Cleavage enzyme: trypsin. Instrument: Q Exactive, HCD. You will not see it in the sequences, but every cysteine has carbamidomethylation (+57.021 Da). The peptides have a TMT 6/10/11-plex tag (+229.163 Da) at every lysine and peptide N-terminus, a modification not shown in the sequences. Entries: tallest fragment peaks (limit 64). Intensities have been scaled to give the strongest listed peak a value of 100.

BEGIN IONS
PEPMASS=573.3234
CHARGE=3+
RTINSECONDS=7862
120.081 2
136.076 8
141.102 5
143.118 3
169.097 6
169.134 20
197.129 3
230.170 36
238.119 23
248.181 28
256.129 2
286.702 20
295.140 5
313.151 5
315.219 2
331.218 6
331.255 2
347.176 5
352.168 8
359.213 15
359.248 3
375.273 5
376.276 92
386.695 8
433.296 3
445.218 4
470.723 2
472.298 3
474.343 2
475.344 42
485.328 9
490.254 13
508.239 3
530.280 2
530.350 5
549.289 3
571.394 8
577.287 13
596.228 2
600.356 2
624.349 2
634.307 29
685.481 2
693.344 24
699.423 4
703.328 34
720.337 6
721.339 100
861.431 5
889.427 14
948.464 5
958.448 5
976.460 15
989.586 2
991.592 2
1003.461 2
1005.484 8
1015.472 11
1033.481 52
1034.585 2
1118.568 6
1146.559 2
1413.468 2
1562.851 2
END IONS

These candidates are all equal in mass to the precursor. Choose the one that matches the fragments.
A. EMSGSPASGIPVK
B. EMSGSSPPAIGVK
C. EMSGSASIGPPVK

Candidate A: EMSGSPASGIPVK.

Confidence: confident
Fragment matches: 376.276 y(1); 475.344 y(2); 286.702 y(3)²⁺; 685.481 y(4); 359.213 b(1); 490.254 b(2); 577.287 b(3); 634.307 b(4); 721.339 b(5); 889.427 b(7); 976.460 b(8); 1033.481 b(9); 1146.559 b(10); 359.248 y(1)-NH3; 703.328 b(5)-H2O; 958.448 b(8)-H2O; 1015.472 b(9)-H2O; 331.218 a(1); 549.289 a(3); 693.344 a(5); 861.431 a(7); 948.464 a(8); 1005.484 a(9); 1118.568 a(10); 141.102 int PA-CO; 169.097 int PA; 169.134 int PV-CO; 197.129 int PV; 238.119 int SPA-H2O; 256.129 int SPA; 313.151 int GSPA; 230.170 intact tag